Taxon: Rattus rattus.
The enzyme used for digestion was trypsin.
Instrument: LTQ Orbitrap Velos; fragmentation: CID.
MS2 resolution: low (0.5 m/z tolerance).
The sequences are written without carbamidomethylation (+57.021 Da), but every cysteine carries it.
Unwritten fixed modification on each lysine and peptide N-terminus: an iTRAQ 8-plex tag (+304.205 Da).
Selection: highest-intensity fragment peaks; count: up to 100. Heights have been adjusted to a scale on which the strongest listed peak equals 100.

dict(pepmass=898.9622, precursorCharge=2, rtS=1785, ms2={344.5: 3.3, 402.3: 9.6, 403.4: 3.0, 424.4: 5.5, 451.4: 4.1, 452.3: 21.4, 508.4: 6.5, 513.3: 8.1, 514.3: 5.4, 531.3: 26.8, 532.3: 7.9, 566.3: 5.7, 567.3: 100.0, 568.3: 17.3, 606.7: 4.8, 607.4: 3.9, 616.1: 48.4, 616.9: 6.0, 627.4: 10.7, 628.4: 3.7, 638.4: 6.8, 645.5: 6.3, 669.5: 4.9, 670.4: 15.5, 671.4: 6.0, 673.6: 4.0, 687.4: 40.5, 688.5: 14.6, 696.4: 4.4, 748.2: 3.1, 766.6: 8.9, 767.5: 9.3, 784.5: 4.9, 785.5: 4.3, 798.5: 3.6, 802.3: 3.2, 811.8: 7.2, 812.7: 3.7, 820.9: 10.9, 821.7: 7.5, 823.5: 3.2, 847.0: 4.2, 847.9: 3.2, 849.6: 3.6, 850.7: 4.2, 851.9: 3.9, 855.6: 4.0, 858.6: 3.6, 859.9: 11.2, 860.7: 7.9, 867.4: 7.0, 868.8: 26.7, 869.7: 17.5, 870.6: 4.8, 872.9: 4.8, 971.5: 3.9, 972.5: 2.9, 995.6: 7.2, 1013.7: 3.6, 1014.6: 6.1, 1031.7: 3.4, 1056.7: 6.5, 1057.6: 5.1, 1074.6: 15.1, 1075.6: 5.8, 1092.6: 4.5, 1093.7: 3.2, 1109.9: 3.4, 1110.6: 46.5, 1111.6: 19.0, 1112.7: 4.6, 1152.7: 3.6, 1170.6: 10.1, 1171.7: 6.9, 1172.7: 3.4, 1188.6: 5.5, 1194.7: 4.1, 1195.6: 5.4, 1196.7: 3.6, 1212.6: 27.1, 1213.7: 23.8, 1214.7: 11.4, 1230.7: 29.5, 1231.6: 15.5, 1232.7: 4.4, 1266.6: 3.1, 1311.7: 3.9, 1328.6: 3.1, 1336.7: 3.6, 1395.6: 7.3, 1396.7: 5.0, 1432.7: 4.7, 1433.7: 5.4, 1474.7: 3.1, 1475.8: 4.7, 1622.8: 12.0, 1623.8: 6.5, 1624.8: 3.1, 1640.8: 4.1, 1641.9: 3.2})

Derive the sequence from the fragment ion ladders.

Neutral mass 1795.910 Da (precursor m/z 898.9622, 2+).

With water plus a proton (19.018) as the starting point, the y ladder from the C-terminus reads:
y? 402.3: +383.3 = an open gap
y? 531.3: +129.0 = E
y? 687.4: +156.1 = R
y? 1230.7: +543.3 = an open gap
From the last y ion up to MH+: 566.2 = a gap that could be D + F, or D + M(+15.99), or M + M, or V + Y, after taking off the terminal +304.21

b-ion series, N-terminus onward, starting at 1.007 (a proton):
b1 452.3: +451.3 = F with the terminal +304.21
b2 567.3: +115.0 = D
b3 638.4: +71.1 = A
b4 766.6: +128.2 = Q
b? 995.6: +229.0 = a gap that could be D + N, or Q + T
b? 1110.6: +115.0 = D
b? 1266.6: +156.0 = R
b? 1622.8: +356.2 = an open gap
Remainder from the last b ion to MH+ minus water: 156.1 = R

The complement of y 402.3 lies 227.2 from b 1622.8: a gap that could be A + R, or L/I + N, or Q + V

Combined: FDAQ<gap 229.0>DRE<gap 227.2>R. These steps give only the mass of each gap.

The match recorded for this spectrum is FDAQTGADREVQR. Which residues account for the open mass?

- TGA: calculated 229.106, observed 229.0
- VQ: calculated 227.127, observed 227.2
The whole peptide comes to 1795.912 Da, against 1795.910 measured.

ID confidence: high
Matched peaks: 402.3 y_3+ +VQR; 531.3 y_4+ +E; 687.4 y_5+ +R; 1230.7 y_11+; 616.1 y_11++; 452.3 b_1+ +F; 567.3 b_2+ +D; 638.4 b_3+ +A; 766.6 b_4+ +Q; 995.6 b_7+ +TGA; 1110.6 b_8+ +D; 1266.6 b_9+ +R; 1622.8 b_12+ +EVQ; 513.3 y_4-H2O+; 669.5 y_5-H2O+; 670.4 y_5-NH3+; 784.5 y_6-H2O+; 1014.6 y_9-NH3+; 1212.6 y_11-H2O+; 1328.6 y_12-NH3+; 849.6 b_5-H2O+; 1092.6 b_8-H2O+; 403.4 y_3+ M+1; 532.3 y_4+ M+1; 568.3 b_2+ M+1; 671.4 y_5-NH3+ M+1; 688.5 y_5+ M+1; 1111.6 b_8+ M+1; 1213.7 y_11-H2O+ M+1; 1231.6 y_11+ M+1; 1623.8 b_12+ M+1